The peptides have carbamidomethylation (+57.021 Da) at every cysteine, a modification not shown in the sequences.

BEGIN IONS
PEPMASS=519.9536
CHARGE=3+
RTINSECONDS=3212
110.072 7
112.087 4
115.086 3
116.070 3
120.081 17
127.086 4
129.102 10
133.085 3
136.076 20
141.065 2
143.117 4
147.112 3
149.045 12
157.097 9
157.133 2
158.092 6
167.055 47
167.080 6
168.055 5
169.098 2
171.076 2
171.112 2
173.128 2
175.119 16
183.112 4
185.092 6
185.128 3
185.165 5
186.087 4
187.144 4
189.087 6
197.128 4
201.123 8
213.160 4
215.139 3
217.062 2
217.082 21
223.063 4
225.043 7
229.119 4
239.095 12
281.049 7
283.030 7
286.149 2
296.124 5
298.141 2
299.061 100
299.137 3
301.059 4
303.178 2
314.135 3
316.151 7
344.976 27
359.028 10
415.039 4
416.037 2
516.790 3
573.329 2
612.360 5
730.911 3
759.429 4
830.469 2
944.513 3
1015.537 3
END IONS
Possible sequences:
#1 PSEVLANAFGLRQR (firm, 99%)
Formula: C68H112N22O20
Bonds covered: 7 of 13
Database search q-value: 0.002
Peptide ends: one end was not made by the enzyme
Residues whose order the peaks leave open: A6-R12
Peak annotations:
175.12: y1 +R
303.18: y2 +Q
516.79: y9++
573.33: y10++ +L
730.91: y13++ +SEV
185.09: b2 +PS
314.14: b3 +E
158.09: y1-NH3
286.15: y2-NH3
612.36: y5-NH3
759.43: y6-NH3
830.47: y7-NH3
944.51: y8-NH3
1015.54: y9-NH3
167.08: b2-H2O
296.12: b3-H2O
157.10: a2
112.09: R-NH3 immonium
120.08: F immonium

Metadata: Proteins were subjected to digestion with trypsin. Fragmentation was carried out by HCD.